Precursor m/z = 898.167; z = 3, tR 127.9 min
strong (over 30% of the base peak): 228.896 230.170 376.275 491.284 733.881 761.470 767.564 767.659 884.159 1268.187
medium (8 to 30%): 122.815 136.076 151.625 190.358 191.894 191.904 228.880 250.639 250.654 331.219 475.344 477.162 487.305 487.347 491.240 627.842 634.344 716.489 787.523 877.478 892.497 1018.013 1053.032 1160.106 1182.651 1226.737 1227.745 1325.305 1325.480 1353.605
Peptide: [+229.1629]-TMTAYTTVRPDLYYAGAIVK[+229.1629]
Assignment confidence: 90%
Other possibilities: nothing close
Modified residues: a TMT 6/10/11-plex tag on the N-terminus and a TMT 6/10/11-plex tag on K20; Molecular formula: C118[13C]8H200N26[15N]2O34S; Monoisotopic mass: 2691.4712 Da; Matched intensity: 33%; Bonds covered: 9 of 19; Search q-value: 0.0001; Stretches of unproven order: M2-A4, Y5-R9, P10-D11, L12-Y14, G16-A17
Fragment annotation:
* 136.076 = immonium Y
* 230.170 = tag ion
* 331.219 = b1
* 376.275 = y1
* 475.344 = y2
* 627.842 = b9++
* 634.344 = b4
* 716.489 = y5
* 733.881 = b11++
* 787.523 = y6
* 892.497 = prec-NH3+++
* 1053.032 = b17++
* 1226.737 = y9

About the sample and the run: Biological source: Lacticaseibacillus rhamnosus. The peptides result from digestion with trypsin. MS/MS fragmentation: HCD.